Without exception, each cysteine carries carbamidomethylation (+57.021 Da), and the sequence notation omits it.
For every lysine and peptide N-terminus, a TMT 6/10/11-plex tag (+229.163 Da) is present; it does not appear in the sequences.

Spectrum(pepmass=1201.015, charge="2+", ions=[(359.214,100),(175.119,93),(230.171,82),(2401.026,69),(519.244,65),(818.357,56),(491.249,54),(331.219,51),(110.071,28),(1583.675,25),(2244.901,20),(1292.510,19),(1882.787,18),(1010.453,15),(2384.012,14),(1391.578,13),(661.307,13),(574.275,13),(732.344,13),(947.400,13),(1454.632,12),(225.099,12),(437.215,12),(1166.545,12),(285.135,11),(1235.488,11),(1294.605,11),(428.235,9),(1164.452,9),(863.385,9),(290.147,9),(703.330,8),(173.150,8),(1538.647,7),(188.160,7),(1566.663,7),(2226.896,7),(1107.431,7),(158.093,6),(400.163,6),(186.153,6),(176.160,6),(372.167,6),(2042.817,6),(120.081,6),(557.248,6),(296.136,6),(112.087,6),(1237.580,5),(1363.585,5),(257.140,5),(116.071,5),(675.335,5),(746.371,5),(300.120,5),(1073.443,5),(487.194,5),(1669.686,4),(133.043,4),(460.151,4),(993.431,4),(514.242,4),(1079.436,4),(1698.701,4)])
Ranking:
1) ECPSDECGAGVFMASHFDR - almost certain
Modified residues: only the fixed ones
Formula: C97[13C]4H150N27[15N]O34S3
Theoretical neutral mass: 2400.0136 Da
Cleavages seen: 17 of 18
Protein match: Ubiquitin-ribosomal protein eS31 fusion protein (RPS27A, P62979)
Organism: Homo sapiens
Precursor neutral mass: 2400.015 Da
Fragment assignments:
- 175.119: y1 +R
- 290.147: y2 +D
- 437.215: y3 +F
- 574.275: y4 +H
- 661.307: y5 +S
- 732.344: y6 +A
- 863.385: y7 +M
- 1010.453: y8 +F
- 1166.545: y10 +GV
- 1237.580: y11 +A
- 1294.605: y12 +G
- 1454.632: y13 +C
- 1583.675: y14 +E
- 1698.701: y15 +D
- 1882.787: y17 +PS
- 2042.817: y18 +C
- 359.214: b1 +E
- 519.244: b2 +C
- 703.330: b4 +PS
- 818.357: b5 +D
- 947.400: b6 +E
- 1107.431: b7 +C
- 1164.452: b8 +G
- 1235.488: b9 +A
- 1292.510: b10 +G
- 1391.578: b11 +V
- 1538.647: b12 +F
- 1669.686: b13 +M
- 2226.896: b18
- 158.093: y1-NH3
- 557.248: y4-NH3
- 993.431: y8-NH3
- 1566.663: y14-NH3
- 331.219: a1
- 491.249: a2
- 675.335: a4
- 1079.436: a7
- 1363.585: a11
- 2401.026: precursor
- 225.099: int. SH
- 257.140: int. HF-CO
- 285.135: int. HF
- 296.136: int. ASH
- 300.120: int. PSD
- 372.167: int. SHF
- 400.163: int. HFD
- 460.151: int. CPSD
- 487.194: int. SHFD
- 110.071: immonium H
- 112.087: immonium R-NH3
- 120.081: immonium F
- 133.043: immonium C(cam)
- 230.171: tag ion

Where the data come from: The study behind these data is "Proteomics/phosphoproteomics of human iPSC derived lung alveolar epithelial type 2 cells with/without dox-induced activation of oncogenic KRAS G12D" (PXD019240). In terms of species, the sample is from Homo sapiens. Sample details: strain: iPSC line with NKX2-1 GFP and SFTPC tdTomato reporters; material: iPSC-derived alveolar epithelial type 2 cells; genotype: doxycycline-inducible KRAS G12D in AAVS1; extract: whole proteome; tmt mix: doxycycline vs vehicle. enzyme=trypsin. Instrument | Q Exactive HF-X. Where isotope peaks gave a fragment's charge, it was converted to its singly charged m/z.